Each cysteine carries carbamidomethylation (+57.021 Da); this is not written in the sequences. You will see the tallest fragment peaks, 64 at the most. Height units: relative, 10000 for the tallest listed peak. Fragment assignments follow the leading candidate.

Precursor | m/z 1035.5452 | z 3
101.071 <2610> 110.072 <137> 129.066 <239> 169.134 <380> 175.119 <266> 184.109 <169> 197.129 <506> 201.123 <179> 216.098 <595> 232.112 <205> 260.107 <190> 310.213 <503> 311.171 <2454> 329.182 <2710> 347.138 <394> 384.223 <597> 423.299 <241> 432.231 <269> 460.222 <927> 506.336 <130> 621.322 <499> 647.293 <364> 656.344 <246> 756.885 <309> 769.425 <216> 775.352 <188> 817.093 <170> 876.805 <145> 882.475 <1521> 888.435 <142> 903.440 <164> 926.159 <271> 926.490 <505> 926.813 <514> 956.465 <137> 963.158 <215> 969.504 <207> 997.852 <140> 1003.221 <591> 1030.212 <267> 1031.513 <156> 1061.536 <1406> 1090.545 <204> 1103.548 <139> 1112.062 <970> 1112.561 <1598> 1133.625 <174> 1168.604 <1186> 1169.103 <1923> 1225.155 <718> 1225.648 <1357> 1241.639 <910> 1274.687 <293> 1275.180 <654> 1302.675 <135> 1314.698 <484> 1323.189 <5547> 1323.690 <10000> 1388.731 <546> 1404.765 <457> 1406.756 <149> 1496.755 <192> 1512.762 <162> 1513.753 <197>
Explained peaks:
101.071	immonium Q
110.072	immonium H
169.134	internal PV-28
175.119	y1
197.129	internal PV
201.123	b2
216.098	internal SQ
232.112	y3^2+
260.107	internal QM
310.213	internal PVI
311.171	b3-18
329.182	b3
347.138	internal SQM
423.299	internal PVIL
432.231	a4
460.222	b4
621.322	y10^2+
647.293	y5
656.344	b6
756.885	y12^2+
769.425	b7
775.352	y6
903.440	y7
956.465	y15^2+
997.852	y25^3+
1031.513	y8
1061.536	y17^2+
1103.548	y18-17^2+
1112.062	y18^2+
1112.561	y18^2+ 13C
1168.604	y19^2+
1169.103	y19^2+ 13C
1225.155	y20^2+
1225.648	y20^2+ 13C
1241.639	y10
1274.687	y21^2+
1275.180	y21^2+ 13C
1314.698	y22-17^2+
1323.189	y22^2+
1323.690	y22^2+ 13C
1388.731	y23^2+
1512.762	y12
1513.753	y12 13C
Proposed sequence: ISQMPVILTPLHFDRDPLQKQPSCQR
Reliability: 99%
Elemental formula: C136H222N40O39S2
Theoretical neutral mass: 3103.6059 Da
Bond coverage: 18 of 25
Taxon: Homo sapiens

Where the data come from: Sample: Homo sapiens. Conditions of this sample: extract: whole proteome; method: triplex SILAC (light/medium/heavy), basic reversed-phase fractionation, Q Exactive; silac mix: light DMSO, medium lenalidomide 1 uM, heavy lenalidomide 10 uM; fraction: 05. Proteins were cut into peptides with trypsin. Spectra were acquired by HCD fragmentation.